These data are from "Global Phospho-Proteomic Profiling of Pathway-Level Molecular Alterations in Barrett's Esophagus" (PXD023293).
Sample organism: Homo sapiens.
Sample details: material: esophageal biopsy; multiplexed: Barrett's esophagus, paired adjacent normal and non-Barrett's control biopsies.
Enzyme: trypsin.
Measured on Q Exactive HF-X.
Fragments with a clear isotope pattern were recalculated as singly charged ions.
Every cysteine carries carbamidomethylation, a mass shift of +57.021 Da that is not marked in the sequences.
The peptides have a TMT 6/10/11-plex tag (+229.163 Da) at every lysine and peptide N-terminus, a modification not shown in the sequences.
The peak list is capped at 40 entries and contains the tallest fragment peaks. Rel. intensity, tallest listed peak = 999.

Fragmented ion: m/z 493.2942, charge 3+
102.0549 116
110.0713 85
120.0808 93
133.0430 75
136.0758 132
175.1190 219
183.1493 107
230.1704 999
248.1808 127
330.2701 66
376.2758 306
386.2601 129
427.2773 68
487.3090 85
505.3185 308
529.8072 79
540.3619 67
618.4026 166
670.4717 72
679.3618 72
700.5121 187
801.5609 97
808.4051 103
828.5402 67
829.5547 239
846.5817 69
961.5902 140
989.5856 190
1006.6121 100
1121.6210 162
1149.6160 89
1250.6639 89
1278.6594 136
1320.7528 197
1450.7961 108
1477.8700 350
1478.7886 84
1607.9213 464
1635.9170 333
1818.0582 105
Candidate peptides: {"FSSQELILRR": 0.90}
Modifications: only the fixed ones
Elemental formula: C63[13C]4H113N18[15N]O18
Error: -0.5 ppm
Bonds covered: 3 of 9
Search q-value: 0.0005
Protein match: Protein-glutamine gamma-glutamyltransferase E (TGM3, Q08188)
Taxon: Homo sapiens
Measured neutral mass: 1476.861 Da
Stretches of unproven order: F1-Q4, L6-R9
Fragment assignments:
230.1704: cleaved tag
1477.8700: precursor
175.1190: y1
102.0549: E immonium
808.4051: b5
120.0808: F immonium
670.4717: y5
679.3618: b4
427.2773: y3-NH3
540.3619: y4-NH3